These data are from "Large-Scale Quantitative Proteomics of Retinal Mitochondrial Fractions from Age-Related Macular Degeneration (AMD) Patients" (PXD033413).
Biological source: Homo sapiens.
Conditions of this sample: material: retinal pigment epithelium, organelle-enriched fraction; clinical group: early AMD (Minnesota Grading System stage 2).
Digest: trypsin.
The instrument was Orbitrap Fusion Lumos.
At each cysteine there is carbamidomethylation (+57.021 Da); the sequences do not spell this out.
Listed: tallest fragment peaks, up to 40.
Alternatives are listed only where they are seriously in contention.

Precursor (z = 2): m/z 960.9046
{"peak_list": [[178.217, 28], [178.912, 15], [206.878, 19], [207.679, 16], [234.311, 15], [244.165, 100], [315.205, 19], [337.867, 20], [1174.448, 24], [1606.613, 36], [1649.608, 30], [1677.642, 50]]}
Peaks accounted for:
244.165	y2
315.205	y3
1174.448	b11
1606.613	b15
1677.642	b16
Peptide matches:
#1 TEADEDRGQGDSSEEAPK [60%]